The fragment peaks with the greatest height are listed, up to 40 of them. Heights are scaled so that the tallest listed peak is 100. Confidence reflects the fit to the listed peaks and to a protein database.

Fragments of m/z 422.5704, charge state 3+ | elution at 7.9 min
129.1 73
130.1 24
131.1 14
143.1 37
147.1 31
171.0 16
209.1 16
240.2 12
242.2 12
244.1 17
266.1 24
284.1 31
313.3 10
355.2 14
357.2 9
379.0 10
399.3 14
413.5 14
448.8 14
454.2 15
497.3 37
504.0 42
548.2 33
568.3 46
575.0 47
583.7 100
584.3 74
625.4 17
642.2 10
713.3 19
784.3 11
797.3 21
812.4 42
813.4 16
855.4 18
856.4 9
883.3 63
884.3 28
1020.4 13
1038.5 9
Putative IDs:
#1 VAERLNEVAHK (confidence 0.99)
Error: +0.5 ppm
Bonds covered: 6 of 10
Measured neutral mass: 1264.689 Da
Peak identities: 147.1 y1, 284.1 y2, 355.2 y3, 454.2 y4, 548.2 y9 2+, 583.7 y10 2+, 171.0 b2, 812.4 b7, 129.1 y1-H2O, 266.1 y2-H2O, 575.0 y10-H2O 2+, 143.1 a2, 813.4 b7 13C

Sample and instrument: Proteins were cut into peptides with trypsin. The instrument was Orbitrap Fusion, and the fragmentation method was HCD. Fragment m/z values are accurate only to about 0.5.